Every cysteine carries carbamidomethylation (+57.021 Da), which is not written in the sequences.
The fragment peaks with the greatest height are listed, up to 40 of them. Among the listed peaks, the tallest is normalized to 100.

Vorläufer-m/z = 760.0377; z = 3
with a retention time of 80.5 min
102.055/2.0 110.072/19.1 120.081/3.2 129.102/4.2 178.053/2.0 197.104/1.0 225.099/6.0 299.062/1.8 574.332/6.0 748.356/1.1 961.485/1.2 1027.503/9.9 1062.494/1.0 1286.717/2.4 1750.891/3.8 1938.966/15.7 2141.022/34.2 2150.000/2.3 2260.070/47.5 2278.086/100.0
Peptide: HSDGMFTSELSRLQDSARLQ
Estimated probability: 90%
Modifications: none
Elemental formula: C94H152N30O34S
Theoretical neutral mass: 2277.0808 Da
Precursor error: +4.6 ppm
Intensity explained: 78%
Backbone bonds with an ion: 6 of 19
Taxon: Mus musculus
Neutral mass: 2277.091 Da
Peak assignments: 2278.086 = precursor, 2141.022 = y19, 110.072 = imm H, 1938.966 = y17, 1027.503 = y18^2, 225.099 = b2, 574.332 = y5, 1750.891 = y15, 120.081 = imm F, 1286.717 = y11, 102.055 = imm E, 961.485 = y17-NH3^2, 1062.494 = y19-NH3^2, 197.104 = a2

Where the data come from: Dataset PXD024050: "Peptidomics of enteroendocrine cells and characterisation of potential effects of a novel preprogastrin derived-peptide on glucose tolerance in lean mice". Sample source (organism): Mus musculus. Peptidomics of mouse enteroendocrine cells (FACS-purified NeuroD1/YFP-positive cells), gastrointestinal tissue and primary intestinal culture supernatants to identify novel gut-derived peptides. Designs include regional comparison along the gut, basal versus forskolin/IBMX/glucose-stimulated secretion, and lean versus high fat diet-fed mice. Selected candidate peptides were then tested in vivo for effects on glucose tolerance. These peptides were analyzed without prior protease digestion. Measured on Q Exactive.